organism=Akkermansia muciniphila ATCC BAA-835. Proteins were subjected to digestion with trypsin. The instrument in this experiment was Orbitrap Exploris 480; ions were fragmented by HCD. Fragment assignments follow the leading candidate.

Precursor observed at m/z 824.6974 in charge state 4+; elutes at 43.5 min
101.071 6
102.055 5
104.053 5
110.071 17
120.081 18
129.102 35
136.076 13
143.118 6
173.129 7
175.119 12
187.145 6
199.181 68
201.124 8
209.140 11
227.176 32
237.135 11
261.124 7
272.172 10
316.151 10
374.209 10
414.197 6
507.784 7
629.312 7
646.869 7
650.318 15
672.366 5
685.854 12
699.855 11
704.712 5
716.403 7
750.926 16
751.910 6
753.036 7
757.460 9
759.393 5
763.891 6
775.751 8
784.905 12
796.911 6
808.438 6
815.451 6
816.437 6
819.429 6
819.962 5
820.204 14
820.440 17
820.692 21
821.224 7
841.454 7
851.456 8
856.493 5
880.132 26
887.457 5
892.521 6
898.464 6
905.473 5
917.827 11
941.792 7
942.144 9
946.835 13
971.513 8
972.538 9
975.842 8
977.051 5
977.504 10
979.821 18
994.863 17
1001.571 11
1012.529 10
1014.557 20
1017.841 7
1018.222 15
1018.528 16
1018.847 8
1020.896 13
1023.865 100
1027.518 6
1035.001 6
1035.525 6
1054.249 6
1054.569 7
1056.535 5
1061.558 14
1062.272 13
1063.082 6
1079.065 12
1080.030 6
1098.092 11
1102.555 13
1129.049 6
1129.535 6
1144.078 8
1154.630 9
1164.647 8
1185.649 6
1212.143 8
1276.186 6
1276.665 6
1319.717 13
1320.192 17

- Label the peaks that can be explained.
  175.119 = y1 +R | 1001.571 = y9 | 1164.647 = y10 +Y | 646.869 = y11++ +K | 1098.092 = y19++ | 1154.630 = y20++ +I | 1212.143 = y21++ +D | 808.438 = y21+++ | 1276.186 = y22++ +Q | 880.132 = y23+++ +S | 917.827 = y24+++ +L | 946.835 = y25+++ +S | 975.842 = y26+++ +S | 994.863 = y27+++ +G | 1023.865 = y28+++ +S | 1061.558 = y29+++ +L | 227.176 = b2 +IL | 199.181 = a2 | 820.440 = precursor-NH3++++ | 101.071 = Imm-Q | 102.055 = Imm-E | 104.053 = Imm-M | 136.076 = Imm-Y | 820.692 = precursor-NH3++++ isotope

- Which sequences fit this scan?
  ILSGSSLSQDIASMRSQLEKYSQAEALVKR - 0.90
Probably co-isolated: GKDAYQHLTDKIMDAIRSLPAE (3+), giving 316.151 = y3 | 672.366 = y6 | 856.493 = y8 | 1102.555 = y10 | 1129.535 = b10